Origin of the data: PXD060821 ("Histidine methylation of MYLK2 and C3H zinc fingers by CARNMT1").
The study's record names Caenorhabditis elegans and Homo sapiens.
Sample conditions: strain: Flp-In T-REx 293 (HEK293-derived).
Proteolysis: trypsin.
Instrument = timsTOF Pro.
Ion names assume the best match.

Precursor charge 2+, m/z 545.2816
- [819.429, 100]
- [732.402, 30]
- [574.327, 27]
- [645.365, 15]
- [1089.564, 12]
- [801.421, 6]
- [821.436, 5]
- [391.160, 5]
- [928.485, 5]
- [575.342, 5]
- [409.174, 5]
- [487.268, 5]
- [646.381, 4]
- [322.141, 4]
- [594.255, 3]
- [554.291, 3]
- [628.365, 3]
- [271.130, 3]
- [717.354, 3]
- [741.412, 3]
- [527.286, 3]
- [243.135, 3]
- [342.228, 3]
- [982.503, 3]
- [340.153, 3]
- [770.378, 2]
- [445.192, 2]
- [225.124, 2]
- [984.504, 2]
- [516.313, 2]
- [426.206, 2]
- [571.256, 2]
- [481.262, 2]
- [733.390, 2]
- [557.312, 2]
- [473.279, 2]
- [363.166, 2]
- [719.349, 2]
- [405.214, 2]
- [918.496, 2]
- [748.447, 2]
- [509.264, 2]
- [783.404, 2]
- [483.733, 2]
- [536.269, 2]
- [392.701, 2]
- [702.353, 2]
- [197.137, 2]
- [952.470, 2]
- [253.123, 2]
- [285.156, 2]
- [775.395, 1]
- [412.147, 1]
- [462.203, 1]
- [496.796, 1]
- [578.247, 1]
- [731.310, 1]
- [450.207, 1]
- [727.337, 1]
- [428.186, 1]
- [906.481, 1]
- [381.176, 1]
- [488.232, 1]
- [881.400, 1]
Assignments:
| m/z | ion |
|---|---|
| 243.14 | a2 |
| 271.13 | b2 |
| 340.15 | b3-H2O |
| 445.19 | b4 |
| 473.28 | y4 |
| 536.27 | precursor-H2O^2 |
| 574.33 | y5 |
| 645.37 | y6 |
| 731.31 | b7 |
| 732.40 | y7 |
| 801.42 | y8-H2O |
| 819.43 | y8 |
| 918.50 | y9 |
Ranking:
1) (+42.01)-EVSSATNALR: good
Formula: C44H76N14O18 | Calculated mass: 1088.5462 Da | Mass error: +2.2 ppm | Intensity explained: 60% | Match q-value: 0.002 | Protein: U1 small nuclear ribonucleoprotein A (SNRPA, P09012) | Location: 61-70 | Order not fixed by the main ion series: A8-R10